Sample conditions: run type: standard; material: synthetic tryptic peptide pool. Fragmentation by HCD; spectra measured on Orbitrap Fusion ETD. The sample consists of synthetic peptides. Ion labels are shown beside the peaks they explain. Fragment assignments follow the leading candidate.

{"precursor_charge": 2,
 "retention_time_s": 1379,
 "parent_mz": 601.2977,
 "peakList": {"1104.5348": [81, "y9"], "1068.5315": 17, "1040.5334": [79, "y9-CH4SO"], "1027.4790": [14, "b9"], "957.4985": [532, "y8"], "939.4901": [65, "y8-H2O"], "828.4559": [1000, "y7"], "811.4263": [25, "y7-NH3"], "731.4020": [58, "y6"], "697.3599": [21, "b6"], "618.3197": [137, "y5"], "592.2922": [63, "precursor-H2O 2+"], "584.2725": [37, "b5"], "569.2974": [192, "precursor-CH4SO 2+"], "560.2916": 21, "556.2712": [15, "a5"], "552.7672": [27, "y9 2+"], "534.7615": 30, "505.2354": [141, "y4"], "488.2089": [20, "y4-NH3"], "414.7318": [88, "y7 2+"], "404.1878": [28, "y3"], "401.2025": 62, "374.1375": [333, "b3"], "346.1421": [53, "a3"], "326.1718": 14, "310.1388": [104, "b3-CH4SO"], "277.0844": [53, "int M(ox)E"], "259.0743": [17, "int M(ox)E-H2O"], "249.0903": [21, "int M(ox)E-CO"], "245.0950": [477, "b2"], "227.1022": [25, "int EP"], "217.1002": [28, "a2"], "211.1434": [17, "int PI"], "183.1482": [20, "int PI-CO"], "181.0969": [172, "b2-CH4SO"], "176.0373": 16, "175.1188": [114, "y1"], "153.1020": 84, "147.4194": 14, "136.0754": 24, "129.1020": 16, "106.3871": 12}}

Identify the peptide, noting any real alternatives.
PM(ox)EPIITNDR
Est. probability: 0.99
Alternative assignments: nothing close